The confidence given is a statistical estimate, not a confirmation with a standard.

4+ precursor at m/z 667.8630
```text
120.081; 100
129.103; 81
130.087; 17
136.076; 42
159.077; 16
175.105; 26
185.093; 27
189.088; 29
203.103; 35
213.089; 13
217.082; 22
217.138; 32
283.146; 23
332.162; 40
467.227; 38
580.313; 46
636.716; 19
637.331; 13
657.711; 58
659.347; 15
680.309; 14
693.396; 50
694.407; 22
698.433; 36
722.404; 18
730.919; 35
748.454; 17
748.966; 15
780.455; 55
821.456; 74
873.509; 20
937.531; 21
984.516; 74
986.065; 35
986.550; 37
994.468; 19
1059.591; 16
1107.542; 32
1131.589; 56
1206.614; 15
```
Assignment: TGSAFYAPGASVVQM[Oxidation]VEAVLKDKKR
Estimated confidence: good
Not ruled out: none in contention
Modifications: oxidation on M15
Formula: C118H194N32O36S
Theoretical neutral mass: 2667.4054 Da
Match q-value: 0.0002
From protein: Malate dehydrogenase (mdh, A0A1M6BJ77)
Neutral mass: 2667.423 Da
Residues the ladder does not order: T1-G2, S3-A7, G9-A10, S11-V12, Q14-R25
Assigned peaks:
```text
120.081; 100 (Imm-F)
129.103; 81 (unassigned)
130.087; 17 (unassigned)
136.076; 42 (Imm-Y)
159.077; 16 (b2)
175.105; 26 (unassigned)
185.093; 27 (unassigned)
189.088; 29 (unassigned)
203.103; 35 (unassigned)
213.089; 13 (unassigned)
217.082; 22 (unassigned)
217.138; 32 (unassigned)
283.146; 23 (unassigned)
332.162; 40 (int(YAP))
467.227; 38 (unassigned)
580.313; 46 (unassigned)
636.716; 19 (unassigned)
637.331; 13 (unassigned)
657.711; 58 (y18^3)
659.347; 15 (unassigned)
680.309; 14 (b7-H2O)
693.396; 50 (unassigned)
694.407; 22 (unassigned)
698.433; 36 (unassigned)
722.404; 18 (y12-NH3^2)
730.919; 35 (y12^2)
748.454; 17 (y13-CH4SO^2)
748.966; 15 (unassigned)
780.455; 55 (y13^2)
821.456; 74 (unassigned)
873.509; 20 (y15^2)
937.531; 21 (y17^2)
984.516; 74 (unassigned)
986.065; 35 (y18^2)
986.550; 37 (unassigned)
994.468; 19 (unassigned)
1059.591; 16 (unassigned)
1107.542; 32 (unassigned)
1131.589; 56 (unassigned)
1206.614; 15 (unassigned)
```
Further peaks fit a co-eluting peptide: TTFYQIIREY (2+, m/z 667.35): 203.103 is b2, 467.227 is y3, 580.313 is y4, 693.396 is y5, 821.456 is y6, 984.516 is y7, 1131.589 is y8

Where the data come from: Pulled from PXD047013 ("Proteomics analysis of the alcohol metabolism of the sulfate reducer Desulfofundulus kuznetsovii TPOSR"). Species: Desulfofundulus sp. TPOSR. Recorded for this sample: strain: TPOSR (DSM 110707); genome: GCF_011393055.1; material: cells; treatment: lactate (20 mM) as electron donor; time: mid-exponential phase. Peptides were produced with trypsin as the protease. The peptide ions were fragmented by HCD; the mass spectrometer was Orbitrap Exploris 480.